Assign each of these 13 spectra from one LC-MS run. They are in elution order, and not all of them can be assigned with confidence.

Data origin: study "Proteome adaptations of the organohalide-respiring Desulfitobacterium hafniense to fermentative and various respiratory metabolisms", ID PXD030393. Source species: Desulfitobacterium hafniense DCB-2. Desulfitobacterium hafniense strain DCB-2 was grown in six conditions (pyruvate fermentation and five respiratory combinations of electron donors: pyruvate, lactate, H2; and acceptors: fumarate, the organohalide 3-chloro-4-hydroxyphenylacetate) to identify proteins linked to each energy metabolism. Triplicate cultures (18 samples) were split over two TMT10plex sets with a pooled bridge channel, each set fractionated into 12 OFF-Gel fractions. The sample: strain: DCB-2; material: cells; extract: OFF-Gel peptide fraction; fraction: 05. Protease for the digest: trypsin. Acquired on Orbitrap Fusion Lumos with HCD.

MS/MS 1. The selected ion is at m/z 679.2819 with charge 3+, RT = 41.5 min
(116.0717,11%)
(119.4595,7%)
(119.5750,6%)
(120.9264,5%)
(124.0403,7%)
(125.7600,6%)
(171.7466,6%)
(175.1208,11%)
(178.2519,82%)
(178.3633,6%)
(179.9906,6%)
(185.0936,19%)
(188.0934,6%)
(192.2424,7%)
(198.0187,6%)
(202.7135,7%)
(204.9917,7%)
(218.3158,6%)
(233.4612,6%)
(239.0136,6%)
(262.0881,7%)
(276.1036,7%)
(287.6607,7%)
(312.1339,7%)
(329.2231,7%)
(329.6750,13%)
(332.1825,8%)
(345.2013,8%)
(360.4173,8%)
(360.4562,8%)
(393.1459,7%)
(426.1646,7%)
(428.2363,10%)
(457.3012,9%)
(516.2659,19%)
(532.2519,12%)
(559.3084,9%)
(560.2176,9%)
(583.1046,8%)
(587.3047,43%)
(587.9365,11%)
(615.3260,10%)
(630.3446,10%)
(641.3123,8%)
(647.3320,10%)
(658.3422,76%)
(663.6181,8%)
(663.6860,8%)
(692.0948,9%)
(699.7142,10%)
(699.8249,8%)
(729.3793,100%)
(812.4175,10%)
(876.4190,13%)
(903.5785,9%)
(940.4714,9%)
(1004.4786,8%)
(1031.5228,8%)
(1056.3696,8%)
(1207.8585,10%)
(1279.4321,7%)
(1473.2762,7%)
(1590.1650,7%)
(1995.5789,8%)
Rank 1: (tmt)-DNGAAAM(ox)AGMGGMGGMGGM(ox)M
ID confidence: outside chance
Alternatives: (tmt)-DNGAAAM(ox)AGM(ox)GGMGGMGGMM (outside chance); (tmt)-DNGAAAM(ox)AGMGGMGGM(ox)GGMM (outside chance); (tmt)-DNGAAAM(ox)AGMGGM(ox)GGMGGMM (outside chance)
Localization is not certain.
Fragment assignments for the first candidate: 262.0881 internal GGM(ox); 276.1036 internal M(ox)AG; 345.2013 b1; 516.2659 b3; 559.3084 a4; 587.3047 b4; 630.3446 a5; 641.3123 b5-17; 658.3422 b5; 729.3793 b6; 812.4175 b7-64; 876.4190 b7; 1004.4786 b9

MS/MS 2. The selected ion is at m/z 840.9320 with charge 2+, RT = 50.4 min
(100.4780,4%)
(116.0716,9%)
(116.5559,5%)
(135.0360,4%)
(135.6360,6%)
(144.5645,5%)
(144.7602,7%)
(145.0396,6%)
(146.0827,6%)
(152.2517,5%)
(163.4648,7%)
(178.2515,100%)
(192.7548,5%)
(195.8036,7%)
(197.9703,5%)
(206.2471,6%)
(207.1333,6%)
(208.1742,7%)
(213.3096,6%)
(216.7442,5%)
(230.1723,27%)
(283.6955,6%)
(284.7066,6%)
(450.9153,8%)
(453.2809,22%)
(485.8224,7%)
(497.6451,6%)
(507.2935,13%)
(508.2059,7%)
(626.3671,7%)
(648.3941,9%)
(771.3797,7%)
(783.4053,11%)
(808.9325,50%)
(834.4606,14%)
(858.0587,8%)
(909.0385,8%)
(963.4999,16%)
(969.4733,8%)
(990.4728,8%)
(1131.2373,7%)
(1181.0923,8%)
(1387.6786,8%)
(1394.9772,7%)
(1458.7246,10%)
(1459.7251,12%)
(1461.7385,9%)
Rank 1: (tmt)-GM(ox)HFEGEGQSK(tmt)
ID confidence: probable
Alternatives: none
Elemental formula: C66[13C]8H115N17[15N]2O23S; Theoretical neutral mass: 1679.8343 Da; Bonds covered: 3 of 10; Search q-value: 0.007; Order not fixed by the main ion series: G1-F4, G6-E7, G8-K11
Fragment assignments: 230.1723 tag ion; 648.3941 y4; 834.4606 y6; 963.4999 y7

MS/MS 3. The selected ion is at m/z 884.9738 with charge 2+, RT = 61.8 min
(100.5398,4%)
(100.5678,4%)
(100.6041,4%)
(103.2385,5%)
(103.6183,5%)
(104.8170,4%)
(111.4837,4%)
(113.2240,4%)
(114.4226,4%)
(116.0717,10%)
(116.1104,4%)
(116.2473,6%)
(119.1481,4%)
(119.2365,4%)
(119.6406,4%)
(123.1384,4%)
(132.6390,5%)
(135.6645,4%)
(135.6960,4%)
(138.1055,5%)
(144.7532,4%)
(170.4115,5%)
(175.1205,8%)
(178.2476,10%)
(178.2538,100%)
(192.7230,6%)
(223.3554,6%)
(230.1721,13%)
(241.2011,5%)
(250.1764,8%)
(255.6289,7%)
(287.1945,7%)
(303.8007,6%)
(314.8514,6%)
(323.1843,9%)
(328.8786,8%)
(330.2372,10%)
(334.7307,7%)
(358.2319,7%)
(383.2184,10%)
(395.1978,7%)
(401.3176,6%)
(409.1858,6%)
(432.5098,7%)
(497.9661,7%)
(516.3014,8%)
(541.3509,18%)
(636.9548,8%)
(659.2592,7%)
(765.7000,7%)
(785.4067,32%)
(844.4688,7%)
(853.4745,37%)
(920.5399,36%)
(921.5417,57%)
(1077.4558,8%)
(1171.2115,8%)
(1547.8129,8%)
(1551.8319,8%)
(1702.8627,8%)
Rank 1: (tmt)-GAGTAM(ox)DPVLVEHAR
ID confidence: probable
Alternatives: none
Elemental formula: C72[13C]4H126N21[15N]O24S; Theoretical neutral mass: 1767.9141 Da; Bonds covered: 6 of 14; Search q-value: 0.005; Order not fixed by the main ion series: G3-T4, A5-D7, P8-E12, H13-A14
Fragment assignments: 175.1205 y1; 230.1721 tag ion; 287.1945 b1; 330.2372 a2; 358.2319 b2; 383.2184 y3; 516.3014 b4; 785.4067 b7-64; 920.5399 y8

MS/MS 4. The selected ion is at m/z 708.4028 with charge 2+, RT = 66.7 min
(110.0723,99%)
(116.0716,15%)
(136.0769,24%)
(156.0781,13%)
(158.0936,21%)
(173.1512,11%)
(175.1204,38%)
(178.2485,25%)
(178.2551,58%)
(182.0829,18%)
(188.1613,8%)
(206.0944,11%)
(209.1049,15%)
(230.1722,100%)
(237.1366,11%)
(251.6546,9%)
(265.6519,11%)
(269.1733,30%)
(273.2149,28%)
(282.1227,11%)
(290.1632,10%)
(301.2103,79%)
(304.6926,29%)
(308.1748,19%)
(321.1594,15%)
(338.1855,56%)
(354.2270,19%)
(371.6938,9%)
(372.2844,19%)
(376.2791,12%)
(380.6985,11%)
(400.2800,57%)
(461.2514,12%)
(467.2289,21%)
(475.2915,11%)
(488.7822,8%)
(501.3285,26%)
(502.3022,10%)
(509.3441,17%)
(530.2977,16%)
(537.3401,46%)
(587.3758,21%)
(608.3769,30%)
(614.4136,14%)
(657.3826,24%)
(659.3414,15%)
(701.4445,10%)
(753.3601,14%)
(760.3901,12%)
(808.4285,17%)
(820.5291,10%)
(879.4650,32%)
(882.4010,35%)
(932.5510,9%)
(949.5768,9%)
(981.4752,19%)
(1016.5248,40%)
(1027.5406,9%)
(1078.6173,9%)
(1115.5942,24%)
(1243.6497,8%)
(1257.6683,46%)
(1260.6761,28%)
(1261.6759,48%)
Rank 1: (tmt)-AVHAVIEEYR
ID confidence: secure
Alternatives: none
Elemental formula: C61[13C]4H103N16[15N]O18; Theoretical neutral mass: 1414.7772 Da; Bonds covered: 9 of 9; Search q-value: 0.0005; Order not fixed by the main ion series: none
Fragment assignments: 110.0723 H immonium; 136.0769 Y immonium; 158.0936 y1-17; 175.1204 y1; 209.1049 internal HA; 230.1722 tag ion; 237.1366 internal VH; 273.2149 a1; 301.2103 b1; 308.1748 internal VHA; 321.1594 y2-17; 338.1855 y2; 354.2270 b5(2+); 372.2844 a2; 400.2800 b2; 467.2289 y3; 475.2915 b7(2+); 509.3441 a3; 537.3401 b3; 608.3769 b4; 808.4285 y6; 820.5291 b6; 879.4650 y7; 949.5768 b7; 1016.5248 y8; 1078.6173 b8; 1115.5942 y9

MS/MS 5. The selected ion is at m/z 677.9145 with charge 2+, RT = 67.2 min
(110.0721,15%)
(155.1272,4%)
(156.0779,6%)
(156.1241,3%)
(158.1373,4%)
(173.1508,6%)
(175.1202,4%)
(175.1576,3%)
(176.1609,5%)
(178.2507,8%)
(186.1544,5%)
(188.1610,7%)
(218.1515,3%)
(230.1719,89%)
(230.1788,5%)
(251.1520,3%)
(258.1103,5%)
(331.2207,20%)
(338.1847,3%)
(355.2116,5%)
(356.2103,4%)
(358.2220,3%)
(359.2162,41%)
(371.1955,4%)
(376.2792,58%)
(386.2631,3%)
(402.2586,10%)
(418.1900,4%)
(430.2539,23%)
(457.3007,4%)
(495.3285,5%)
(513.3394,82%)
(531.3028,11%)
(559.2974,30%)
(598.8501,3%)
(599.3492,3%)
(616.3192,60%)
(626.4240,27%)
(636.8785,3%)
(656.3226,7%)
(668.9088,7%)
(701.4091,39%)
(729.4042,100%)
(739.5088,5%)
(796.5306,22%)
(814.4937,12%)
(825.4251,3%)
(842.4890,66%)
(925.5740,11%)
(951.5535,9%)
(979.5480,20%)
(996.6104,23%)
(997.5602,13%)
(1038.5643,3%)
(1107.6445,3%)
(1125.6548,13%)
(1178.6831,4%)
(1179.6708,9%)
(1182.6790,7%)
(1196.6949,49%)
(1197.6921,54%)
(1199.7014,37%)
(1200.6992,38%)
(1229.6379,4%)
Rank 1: (tmt)-EAEGLIHK(tmt)
ID confidence: secure
Alternatives: none
Elemental formula: C55[13C]8H105N13[15N]2O17; Theoretical neutral mass: 1353.8022 Da; Bonds covered: 7 of 7; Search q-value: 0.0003; Order not fixed by the main ion series: none
Fragment assignments: 110.0721 H immonium; 230.1719 tag ion; 251.1520 internal IH; 258.1103 internal AEG; 331.2207 a1; 359.2162 b1; 371.1955 internal AEGL; 376.2792 y1; 402.2586 a2; 430.2539 b2; 495.3285 y2-18; 513.3394 y2; 531.3028 a3; 559.2974 b3; 616.3192 b4; 626.4240 y3; 668.9088 precursor-18(2+); 701.4091 a5; 729.4042 b5; 739.5088 y4; 796.5306 y5; 814.4937 a6; 842.4890 b6; 925.5740 y6; 951.5535 a7; 979.5480 b7; 996.6104 y7

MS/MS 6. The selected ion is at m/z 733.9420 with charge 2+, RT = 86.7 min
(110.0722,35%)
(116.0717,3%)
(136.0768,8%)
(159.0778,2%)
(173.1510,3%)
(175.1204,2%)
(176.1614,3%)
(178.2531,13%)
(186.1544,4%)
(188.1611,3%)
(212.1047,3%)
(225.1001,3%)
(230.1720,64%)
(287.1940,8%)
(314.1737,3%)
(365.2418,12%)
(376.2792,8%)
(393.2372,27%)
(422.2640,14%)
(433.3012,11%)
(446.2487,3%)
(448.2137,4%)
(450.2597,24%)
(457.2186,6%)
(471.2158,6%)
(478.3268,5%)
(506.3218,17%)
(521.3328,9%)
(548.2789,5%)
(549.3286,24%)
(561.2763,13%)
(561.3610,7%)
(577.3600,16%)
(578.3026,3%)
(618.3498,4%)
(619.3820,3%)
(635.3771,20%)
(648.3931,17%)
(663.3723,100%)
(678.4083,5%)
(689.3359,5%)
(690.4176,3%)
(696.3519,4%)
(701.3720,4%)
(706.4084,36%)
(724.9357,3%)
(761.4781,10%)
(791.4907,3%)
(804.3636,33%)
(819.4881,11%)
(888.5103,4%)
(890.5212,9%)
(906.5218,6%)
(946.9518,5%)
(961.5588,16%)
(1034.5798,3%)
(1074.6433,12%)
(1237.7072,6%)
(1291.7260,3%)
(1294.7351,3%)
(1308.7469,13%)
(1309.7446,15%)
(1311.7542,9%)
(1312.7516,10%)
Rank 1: (tmt)-YLAELSQGK(tmt)
ID confidence: secure
Alternatives: none
Elemental formula: C61[13C]8H113N13[15N]2O19; Theoretical neutral mass: 1465.8546 Da; Bonds covered: 8 of 8; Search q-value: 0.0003; Order not fixed by the main ion series: none
Fragment assignments: 136.0768 Y immonium; 230.1720 tag ion; 314.1737 internal LAE; 365.2418 a1; 376.2792 y1; 393.2372 b1; 433.3012 y2; 478.3268 a2; 506.3218 b2; 561.3610 y3; 577.3600 b3; 648.3931 y4; 678.4083 a4; 706.4084 b4; 724.9357 precursor-18(2+); 761.4781 y5; 791.4907 a5; 819.4881 b5; 888.5103 b6-18; 890.5212 y6; 906.5218 b6; 961.5588 y7; 1034.5798 b7; 1074.6433 y8

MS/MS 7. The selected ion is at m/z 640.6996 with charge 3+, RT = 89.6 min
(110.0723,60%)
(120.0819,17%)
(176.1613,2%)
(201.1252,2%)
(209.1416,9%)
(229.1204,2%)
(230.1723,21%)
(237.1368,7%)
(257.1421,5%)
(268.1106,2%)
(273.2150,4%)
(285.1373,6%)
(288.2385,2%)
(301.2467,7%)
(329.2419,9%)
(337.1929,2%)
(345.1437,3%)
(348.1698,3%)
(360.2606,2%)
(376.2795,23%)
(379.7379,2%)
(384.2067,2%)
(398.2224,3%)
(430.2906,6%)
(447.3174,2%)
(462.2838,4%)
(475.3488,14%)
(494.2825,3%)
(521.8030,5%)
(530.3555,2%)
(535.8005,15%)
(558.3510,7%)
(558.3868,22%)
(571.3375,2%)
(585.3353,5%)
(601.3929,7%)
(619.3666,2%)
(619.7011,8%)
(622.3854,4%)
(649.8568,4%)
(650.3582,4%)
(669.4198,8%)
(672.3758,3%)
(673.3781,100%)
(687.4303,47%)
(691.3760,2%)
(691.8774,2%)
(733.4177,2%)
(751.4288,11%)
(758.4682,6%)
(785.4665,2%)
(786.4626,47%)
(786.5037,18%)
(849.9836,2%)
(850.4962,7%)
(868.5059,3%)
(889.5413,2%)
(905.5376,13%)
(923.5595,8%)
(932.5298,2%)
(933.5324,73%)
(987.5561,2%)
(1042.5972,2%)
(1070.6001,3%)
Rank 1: (tmt)-VTQDIFHVEM(ox)VK(tmt)
ID confidence: secure
Alternatives: none
Elemental formula: C81[13C]8H144N18[15N]2O24S; Theoretical neutral mass: 1919.0592 Da; Bonds covered: 11 of 11; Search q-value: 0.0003; Order not fixed by the main ion series: none
Fragment assignments: 110.0723 H immonium; 120.0819 F immonium; 201.1252 internal DI-28; 209.1416 internal HV-28; 229.1204 internal DI; 230.1723 tag ion; 237.1368 internal HV; 257.1421 internal FH-28; 285.1373 internal FH; 301.2467 a1; 329.2419 b1; 345.1437 internal TQD; 376.2795 y1; 384.2067 internal FHV; 398.2224 internal IFH; 430.2906 b2; 462.2838 y6-64(2+); 475.3488 y2; 494.2825 y6(2+); 530.3555 a3; 535.8005 b7(2+); 558.3510 b3; 558.3868 y3-64; 585.3353 b8(2+); 619.3666 precursor-64(3+); 622.3854 y3; 649.8568 b9(2+); 650.3582 b9(2+) 13C; 673.3781 b4; 687.4303 y4-64; 733.4177 y4-18; 751.4288 y4; 758.4682 a5; 786.4626 b5; 786.5037 y5-64; 850.4962 y5; 905.5376 a6; 923.5595 y6-64; 933.5324 b6; 987.5561 y6; 1042.5972 a7; 1070.6001 b7

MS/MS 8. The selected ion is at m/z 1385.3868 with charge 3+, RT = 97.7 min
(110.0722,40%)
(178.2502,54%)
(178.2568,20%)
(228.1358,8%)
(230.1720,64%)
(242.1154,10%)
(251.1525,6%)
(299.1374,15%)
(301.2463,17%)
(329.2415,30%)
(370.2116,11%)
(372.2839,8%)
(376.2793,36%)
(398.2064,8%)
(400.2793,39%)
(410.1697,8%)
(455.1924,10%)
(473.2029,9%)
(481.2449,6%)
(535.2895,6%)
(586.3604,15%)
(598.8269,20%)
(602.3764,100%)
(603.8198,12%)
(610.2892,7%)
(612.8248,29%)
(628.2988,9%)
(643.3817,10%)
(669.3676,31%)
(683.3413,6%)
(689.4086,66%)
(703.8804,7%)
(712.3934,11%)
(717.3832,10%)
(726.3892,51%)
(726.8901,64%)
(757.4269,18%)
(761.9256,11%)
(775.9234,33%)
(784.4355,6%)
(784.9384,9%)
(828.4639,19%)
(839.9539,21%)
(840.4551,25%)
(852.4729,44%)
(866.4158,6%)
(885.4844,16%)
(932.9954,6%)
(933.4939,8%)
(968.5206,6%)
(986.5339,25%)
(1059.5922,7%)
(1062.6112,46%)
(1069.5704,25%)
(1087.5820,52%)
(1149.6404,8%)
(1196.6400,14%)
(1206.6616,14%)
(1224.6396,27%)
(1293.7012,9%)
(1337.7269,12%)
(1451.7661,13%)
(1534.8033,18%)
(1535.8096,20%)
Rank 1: (tmt)-IQNVM(ox)NAQEGDSLPVSAFVGREDGTVPVGTTAYEK(tmt)
ID confidence: uncertain
Alternatives: none
Fragment assignments: 370.2116 y4(2+); 376.2793 y1; 717.3832 y12-18(2+); 726.3892 y12(2+); 726.8901 y12(2+) 13C; 840.4551 y5; 1293.7012 y10; 1451.7661 y12

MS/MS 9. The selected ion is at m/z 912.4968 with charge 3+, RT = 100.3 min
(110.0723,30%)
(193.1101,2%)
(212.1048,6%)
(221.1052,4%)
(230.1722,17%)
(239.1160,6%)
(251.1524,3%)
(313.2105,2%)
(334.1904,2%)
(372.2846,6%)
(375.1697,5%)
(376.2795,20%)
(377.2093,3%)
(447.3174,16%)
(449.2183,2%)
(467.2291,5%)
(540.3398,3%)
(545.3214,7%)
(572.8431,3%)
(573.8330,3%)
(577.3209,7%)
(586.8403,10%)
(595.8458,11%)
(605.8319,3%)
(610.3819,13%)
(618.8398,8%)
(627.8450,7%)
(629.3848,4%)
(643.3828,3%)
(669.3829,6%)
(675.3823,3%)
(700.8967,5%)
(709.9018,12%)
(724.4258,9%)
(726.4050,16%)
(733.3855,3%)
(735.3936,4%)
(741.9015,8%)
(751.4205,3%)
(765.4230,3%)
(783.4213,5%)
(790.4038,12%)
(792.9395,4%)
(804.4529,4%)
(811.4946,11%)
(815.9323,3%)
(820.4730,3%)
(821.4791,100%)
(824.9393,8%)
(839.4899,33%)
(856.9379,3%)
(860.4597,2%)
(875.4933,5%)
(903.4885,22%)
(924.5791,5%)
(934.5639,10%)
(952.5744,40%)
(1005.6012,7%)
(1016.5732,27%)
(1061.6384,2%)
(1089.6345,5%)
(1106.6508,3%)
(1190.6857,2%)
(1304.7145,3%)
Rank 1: (tmt)-M(ox)INEGLLHTIDM(ox)TAIPNYAK(tmt)
ID confidence: secure
Alternatives: none
Elemental formula: C115[13C]8H201N27[15N]2O36S2; Theoretical neutral mass: 2734.4440 Da; Bonds covered: 16 of 19; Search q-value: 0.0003; Order not fixed by the main ion series: I2-E4, I10-D11
Fragment assignments: 110.0723 H immonium; 212.1048 internal PN; 221.1052 internal HT-18; 230.1722 tag ion; 239.1160 internal HT; 251.1524 internal LH; 375.1697 internal PNY; 376.2795 y1; 377.2093 b1; 447.3174 y2; 467.2291 internal HTID; 540.3398 b3-64; 545.3214 y8-17(2+); 577.3209 b8(2+); 610.3819 y3; 618.8398 b9-18(2+); 627.8450 b9(2+); 669.3829 b4-64; 675.3823 b10-18(2+); 724.4258 y4; 726.4050 b5-64; 733.3855 b4; 741.9015 b11(2+); 783.4213 y12-17(2+); 790.4038 b5; 804.4529 y5-17; 821.4791 y5; 839.4899 b6-64; 856.9379 b13-18(2+); 860.4597 y13(2+); 875.4933 a6; 903.4885 b6; 934.5639 y6; 952.5744 b7-64; 1005.6012 y7; 1016.5732 b7; 1089.6345 b8-64; 1106.6508 y8; 1190.6857 b9-64; 1304.7145 y10-64

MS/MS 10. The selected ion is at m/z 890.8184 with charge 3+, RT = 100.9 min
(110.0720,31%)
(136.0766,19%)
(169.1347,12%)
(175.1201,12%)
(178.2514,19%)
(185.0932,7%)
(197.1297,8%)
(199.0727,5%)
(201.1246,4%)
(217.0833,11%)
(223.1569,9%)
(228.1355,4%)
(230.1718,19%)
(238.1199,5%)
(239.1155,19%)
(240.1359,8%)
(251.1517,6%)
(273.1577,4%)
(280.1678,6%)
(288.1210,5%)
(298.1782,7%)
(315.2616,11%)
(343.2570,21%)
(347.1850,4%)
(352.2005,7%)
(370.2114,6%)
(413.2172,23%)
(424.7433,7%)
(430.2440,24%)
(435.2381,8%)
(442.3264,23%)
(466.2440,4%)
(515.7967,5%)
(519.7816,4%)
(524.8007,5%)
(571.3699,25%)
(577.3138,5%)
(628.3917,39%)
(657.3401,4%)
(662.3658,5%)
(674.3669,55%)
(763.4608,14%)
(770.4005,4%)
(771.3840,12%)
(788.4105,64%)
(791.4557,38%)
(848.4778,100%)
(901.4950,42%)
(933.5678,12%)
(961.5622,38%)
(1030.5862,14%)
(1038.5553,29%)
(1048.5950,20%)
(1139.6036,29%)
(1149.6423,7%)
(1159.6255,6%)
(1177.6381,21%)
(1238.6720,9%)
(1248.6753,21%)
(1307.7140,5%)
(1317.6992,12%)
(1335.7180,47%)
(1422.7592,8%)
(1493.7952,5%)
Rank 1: (tmt)-LVEGYGLSEASPVTHINPFPSAR
ID confidence: secure
Alternatives: none
Elemental formula: C118[13C]4H189N30[15N]O36; Theoretical neutral mass: 2669.4016 Da; Bonds covered: 20 of 22; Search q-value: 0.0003; Order not fixed by the main ion series: P20-A22
Fragment assignments: 110.0720 H immonium; 136.0766 Y immonium; 169.1347 internal PV-28; 175.1201 y1; 185.0932 internal SP; 197.1297 internal PV; 199.0727 internal SE-18; 201.1246 internal LS; 217.0833 internal SE; 223.1569 internal HI-28; 228.1355 internal IN; 230.1718 tag ion; 239.1155 internal TH; 251.1517 internal HI; 280.1678 internal PVT-18; 288.1210 internal SEA; 298.1782 internal PVT; 315.2616 a1; 343.2570 b1; 352.2005 internal THI; 413.2172 y4-17; 430.2440 y4; 435.2381 internal PVTH; 442.3264 b2; 466.2440 internal THIN; 519.7816 y9(2+); 571.3699 b3; 577.3138 y5; 628.3917 b4; 657.3401 y6-17; 662.3658 internal PVTHIN; 674.3669 y6; 763.4608 a5; 770.4005 y7-18; 771.3840 y7-17; 788.4105 y7; 791.4557 b5; 848.4778 b6; 901.4950 y8; 933.5678 a7; 961.5622 b7; 1030.5862 b8-18; 1038.5553 y9; 1048.5950 b8; 1139.6036 y10; 1149.6423 a9; 1159.6255 b9-18; 1177.6381 b9; 1238.6720 y11; 1248.6753 b10; 1307.7140 a11; 1317.6992 b11-18; 1335.7180 b11; 1422.7592 y13; 1493.7952 y14

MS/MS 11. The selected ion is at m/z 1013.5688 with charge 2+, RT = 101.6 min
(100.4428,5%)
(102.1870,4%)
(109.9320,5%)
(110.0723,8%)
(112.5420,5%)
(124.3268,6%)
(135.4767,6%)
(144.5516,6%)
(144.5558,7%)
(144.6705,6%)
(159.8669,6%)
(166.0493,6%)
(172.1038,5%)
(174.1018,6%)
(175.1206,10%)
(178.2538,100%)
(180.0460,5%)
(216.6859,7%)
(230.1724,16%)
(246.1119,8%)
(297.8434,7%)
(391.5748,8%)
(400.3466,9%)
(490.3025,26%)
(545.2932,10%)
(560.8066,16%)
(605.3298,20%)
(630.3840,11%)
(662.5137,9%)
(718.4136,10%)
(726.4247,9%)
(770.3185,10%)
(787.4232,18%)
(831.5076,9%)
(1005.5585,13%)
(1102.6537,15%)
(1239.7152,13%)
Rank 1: (tmt)-SNNLEHTLAVIDTITR
ID confidence: probable
Alternatives: none
Elemental formula: C84[13C]4H149N24[15N]O29; Theoretical neutral mass: 2025.1058 Da; Bonds covered: 7 of 15; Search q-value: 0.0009; Order not fixed by the main ion series: S1-N3, L4-E5, T7-V10, T13-T15
Fragment assignments: 110.0723 H immonium; 175.1206 y1; 230.1724 tag ion; 490.3025 y4; 545.2932 b3; 560.8066 b8-18(2+); 605.3298 y5; 718.4136 y6; 787.4232 b5; 1102.6537 y10; 1239.7152 y11

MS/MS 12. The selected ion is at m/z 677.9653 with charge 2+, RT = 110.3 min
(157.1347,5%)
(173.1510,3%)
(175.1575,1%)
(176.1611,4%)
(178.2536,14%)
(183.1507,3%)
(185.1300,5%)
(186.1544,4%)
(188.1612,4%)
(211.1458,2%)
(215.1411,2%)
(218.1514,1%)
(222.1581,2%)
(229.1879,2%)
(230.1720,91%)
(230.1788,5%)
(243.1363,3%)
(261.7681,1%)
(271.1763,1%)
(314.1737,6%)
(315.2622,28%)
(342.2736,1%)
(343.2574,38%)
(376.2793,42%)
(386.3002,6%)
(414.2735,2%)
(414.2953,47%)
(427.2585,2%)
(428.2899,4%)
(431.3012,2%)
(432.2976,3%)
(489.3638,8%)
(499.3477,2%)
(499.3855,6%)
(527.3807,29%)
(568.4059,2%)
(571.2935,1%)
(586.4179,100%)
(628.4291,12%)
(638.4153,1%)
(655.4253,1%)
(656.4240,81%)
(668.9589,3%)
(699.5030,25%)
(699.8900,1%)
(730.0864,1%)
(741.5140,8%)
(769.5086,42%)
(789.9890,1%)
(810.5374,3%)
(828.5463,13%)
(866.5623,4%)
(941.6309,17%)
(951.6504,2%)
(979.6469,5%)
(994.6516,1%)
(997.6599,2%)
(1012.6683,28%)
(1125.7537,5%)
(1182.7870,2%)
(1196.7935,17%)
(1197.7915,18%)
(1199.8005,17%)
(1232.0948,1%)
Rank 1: (tmt)-IALELPLK(tmt)
ID confidence: secure
Alternatives: none
Elemental formula: C59[13C]8H117N11[15N]2O15; Theoretical neutral mass: 1353.9001 Da; Bonds covered: 7 of 7; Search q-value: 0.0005; Order not fixed by the main ion series: none
Fragment assignments: 157.1347 internal AL-28; 183.1507 internal LP-28; 185.1300 internal AL; 211.1458 internal LP; 215.1411 internal LE-28; 230.1720 tag ion; 243.1363 internal LE; 314.1737 internal ALE; 315.2622 a1; 343.2574 b1; 376.2793 y1; 386.3002 a2; 414.2953 b2; 427.2585 internal ALEL; 489.3638 y2; 499.3855 a3; 527.3807 b3; 568.4059 y3-18; 586.4179 y3; 628.4291 a4; 638.4153 b4-18; 656.4240 b4; 668.9589 precursor-18(2+); 699.5030 y4; 741.5140 a5; 769.5086 b5; 810.5374 y5-18; 828.5463 y5; 866.5623 b6; 941.6309 y6; 951.6504 a7; 979.6469 b7; 994.6516 y7-18; 1012.6683 y7

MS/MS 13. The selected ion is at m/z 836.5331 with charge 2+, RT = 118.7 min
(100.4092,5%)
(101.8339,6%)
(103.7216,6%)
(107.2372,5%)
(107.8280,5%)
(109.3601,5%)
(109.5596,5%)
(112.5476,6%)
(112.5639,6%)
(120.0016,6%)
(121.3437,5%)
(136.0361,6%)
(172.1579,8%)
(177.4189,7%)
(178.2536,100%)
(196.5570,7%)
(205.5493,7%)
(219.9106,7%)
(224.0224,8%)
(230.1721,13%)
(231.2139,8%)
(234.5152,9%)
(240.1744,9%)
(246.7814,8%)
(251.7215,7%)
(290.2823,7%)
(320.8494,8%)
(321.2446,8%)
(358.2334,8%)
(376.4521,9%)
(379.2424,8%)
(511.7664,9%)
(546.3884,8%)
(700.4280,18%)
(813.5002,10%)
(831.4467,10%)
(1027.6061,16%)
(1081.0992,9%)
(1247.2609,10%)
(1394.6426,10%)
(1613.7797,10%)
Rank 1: (tmt)-GATQLLVDVLGK(tmt)
ID confidence: probable
Alternatives: none
Elemental formula: C70[13C]8H136N16[15N]2O21; Theoretical neutral mass: 1671.0337 Da; Bonds covered: 4 of 11; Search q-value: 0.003; Order not fixed by the main ion series: G1-A2, T3-L5, L6-D8, L10-K12
Fragment assignments: 230.1721 tag ion; 358.2334 b2; 546.3884 y3; 700.4280 b5; 1027.6061 b8